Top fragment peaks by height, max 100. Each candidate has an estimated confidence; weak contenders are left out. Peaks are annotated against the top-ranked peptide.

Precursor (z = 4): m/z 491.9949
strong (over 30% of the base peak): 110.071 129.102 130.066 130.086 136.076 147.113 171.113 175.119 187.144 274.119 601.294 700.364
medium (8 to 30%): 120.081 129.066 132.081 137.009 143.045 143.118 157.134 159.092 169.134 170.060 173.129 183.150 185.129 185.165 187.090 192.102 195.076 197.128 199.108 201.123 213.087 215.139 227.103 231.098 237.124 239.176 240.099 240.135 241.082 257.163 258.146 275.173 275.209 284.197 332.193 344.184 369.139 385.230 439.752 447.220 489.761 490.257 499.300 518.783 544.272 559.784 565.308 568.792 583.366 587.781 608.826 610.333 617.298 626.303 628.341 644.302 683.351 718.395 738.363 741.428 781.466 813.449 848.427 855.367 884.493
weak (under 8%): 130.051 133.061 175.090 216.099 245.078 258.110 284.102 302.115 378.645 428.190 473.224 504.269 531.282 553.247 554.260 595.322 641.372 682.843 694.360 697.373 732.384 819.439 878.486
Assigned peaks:
187.144  a2
129.102  y1-H2O
601.294  b5
147.113  y1
110.071  immonium H
130.086  y1-NH3
626.303  y10 2+
215.139  b2
741.428  y6
197.128  b2-H2O
738.363  y12-NH3 2+
439.752  y7 2+
568.792  y9 2+
628.341  y5
610.333  y5-H2O
683.351  y11 2+ M+1
559.784  y9-H2O 2+
344.184  b3
499.300  y4
617.298  y10-H2O 2+
275.209  y2
682.843  y11 2+
878.486  y7
473.224  b4
504.269  y8 2+
First choice: TIEEQLDEEHLESHKK (near certain)
Formula: C83H133N23O32
Monoisotopic mass: 1963.9487 Da
Share of listed intensity explained: 36%
Organism: Homo sapiens
Order not shown by the fragments: T1-I2, S13-H14

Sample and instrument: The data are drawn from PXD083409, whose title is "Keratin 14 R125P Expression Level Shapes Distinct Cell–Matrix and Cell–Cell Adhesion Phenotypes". The sample derives from Homo sapiens. Sample details: material: integrin adhesion complexes from keratinocytes; time: 72 h culture; extract: DTBP-crosslinked integrin adhesion complex isolation, in-gel trypsin digestion. Cleavage enzyme: trypsin. Instrument: Q Exactive HF.